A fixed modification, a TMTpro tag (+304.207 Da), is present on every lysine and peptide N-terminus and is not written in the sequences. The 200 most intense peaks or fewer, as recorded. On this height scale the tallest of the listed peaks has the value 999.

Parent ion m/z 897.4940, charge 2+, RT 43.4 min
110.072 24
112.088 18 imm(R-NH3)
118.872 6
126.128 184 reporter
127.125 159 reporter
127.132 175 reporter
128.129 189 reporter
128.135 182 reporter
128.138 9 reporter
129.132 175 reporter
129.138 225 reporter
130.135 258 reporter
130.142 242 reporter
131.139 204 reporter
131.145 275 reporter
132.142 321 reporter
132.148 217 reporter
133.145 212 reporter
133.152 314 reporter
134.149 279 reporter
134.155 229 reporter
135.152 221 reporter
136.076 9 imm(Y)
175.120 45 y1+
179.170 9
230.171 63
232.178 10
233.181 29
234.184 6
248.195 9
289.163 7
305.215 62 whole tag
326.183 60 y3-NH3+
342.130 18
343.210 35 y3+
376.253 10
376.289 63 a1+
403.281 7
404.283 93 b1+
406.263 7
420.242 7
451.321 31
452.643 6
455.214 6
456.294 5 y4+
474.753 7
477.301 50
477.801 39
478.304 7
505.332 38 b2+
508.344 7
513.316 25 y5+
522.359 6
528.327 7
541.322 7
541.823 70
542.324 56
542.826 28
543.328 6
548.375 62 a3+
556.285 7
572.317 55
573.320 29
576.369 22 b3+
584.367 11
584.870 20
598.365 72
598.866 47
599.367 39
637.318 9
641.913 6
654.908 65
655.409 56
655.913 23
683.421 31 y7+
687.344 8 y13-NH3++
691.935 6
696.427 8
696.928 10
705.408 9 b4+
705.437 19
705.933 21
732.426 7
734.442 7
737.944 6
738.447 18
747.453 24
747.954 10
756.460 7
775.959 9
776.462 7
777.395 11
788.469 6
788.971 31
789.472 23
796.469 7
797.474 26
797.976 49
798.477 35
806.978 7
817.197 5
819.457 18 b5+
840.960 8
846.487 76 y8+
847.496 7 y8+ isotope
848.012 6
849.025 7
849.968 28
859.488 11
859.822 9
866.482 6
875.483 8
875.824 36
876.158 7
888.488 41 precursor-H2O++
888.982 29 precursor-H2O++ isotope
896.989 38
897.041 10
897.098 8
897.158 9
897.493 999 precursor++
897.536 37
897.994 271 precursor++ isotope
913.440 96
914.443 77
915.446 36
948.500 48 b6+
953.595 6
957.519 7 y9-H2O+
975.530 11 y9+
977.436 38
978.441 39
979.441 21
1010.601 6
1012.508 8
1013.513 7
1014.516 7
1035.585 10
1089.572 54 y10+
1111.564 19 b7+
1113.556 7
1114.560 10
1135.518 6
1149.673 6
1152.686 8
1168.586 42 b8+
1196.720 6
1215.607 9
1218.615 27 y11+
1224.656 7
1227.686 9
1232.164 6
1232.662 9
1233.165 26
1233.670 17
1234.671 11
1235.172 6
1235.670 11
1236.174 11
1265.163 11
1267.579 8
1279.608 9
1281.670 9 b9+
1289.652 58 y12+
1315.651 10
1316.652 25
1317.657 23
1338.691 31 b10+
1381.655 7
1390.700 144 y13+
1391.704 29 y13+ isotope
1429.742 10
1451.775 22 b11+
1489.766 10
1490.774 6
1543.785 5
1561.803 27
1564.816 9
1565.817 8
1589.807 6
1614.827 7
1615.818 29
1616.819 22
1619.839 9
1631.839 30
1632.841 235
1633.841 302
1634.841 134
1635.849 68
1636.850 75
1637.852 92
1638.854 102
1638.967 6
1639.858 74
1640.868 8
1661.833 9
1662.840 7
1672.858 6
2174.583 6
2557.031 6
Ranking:
1. VTAENEYGIGLPAR [near certain]
Chemical formula: C73[13C]7H129N19[15N]2O25; Calculated mass: 1792.9644 Da; Intensity explained: 65%; Bonds covered: 12 of 13; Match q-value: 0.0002; Protein: Titin (Ttn, A2ASS6); Organism: Mus musculus; Measured neutral mass: 1792.973 Da

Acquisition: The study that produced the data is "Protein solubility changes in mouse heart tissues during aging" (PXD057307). Taxonomy: Mus musculus. Conditions of this sample: material: heart tissue; fraction: 31. Peptides were produced with trypsin as the protease. The spectra come from Q Exactive HF, and fragmentation was by HCD.